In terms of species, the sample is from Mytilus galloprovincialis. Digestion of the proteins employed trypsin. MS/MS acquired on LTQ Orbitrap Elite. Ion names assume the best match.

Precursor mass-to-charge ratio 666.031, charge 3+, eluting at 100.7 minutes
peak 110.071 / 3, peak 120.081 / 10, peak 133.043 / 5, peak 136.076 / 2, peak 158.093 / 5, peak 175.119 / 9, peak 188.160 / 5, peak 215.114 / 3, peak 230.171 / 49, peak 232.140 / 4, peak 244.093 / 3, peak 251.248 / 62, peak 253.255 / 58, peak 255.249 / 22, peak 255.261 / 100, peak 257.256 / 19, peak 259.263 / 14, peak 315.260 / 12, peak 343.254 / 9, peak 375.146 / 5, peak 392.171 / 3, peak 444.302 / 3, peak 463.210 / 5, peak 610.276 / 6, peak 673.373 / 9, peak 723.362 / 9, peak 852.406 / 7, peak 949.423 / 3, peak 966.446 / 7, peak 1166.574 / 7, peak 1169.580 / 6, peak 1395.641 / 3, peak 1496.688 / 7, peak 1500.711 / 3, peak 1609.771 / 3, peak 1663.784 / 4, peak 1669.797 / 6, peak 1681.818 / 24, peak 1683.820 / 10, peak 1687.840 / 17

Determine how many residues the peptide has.
Length: 13 residues.

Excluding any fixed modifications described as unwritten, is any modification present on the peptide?
Yes, as follows: a TMT 6/10/11-plex tag on the N-terminus, a TMT 6/10/11-plex tag on K5 and carbamidomethylation on C11.

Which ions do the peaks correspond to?
120.081 = Imm-F | 133.043 = Imm-C(cam) | 158.093 = y1-NH3 | 175.119 = y1 | 215.114 = y2-NH3 | 230.171 = intact tag | 232.140 = y2 | 315.260 = a1 | 343.254 = b1 | 375.146 = y3-NH3 | 392.171 = y3 | 444.302 = b2 | 463.210 = y4 | 610.276 = y5 | 673.373 = b4 | 723.362 = y6 | 852.406 = y7 | 949.423 = y8-NH3 | 966.446 = y8

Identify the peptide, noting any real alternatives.
(tmt)-ITNDK(tmt)NELFAC(cam)GR [confident, 99%]

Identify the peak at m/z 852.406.
m/z 852.406 is assigned as y7, that is, the last 7 residues (ELFACGR), charge 1+.

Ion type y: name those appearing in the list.
y1, y2, y3, y4, y5, y6, y7 and y8.

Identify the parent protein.
MD-2-related lipid-recognition domain-containing protein (MGAL_10B057999, A0A8B6HSA5), residues 357 to 369.

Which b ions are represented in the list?
b1, b2 and b4.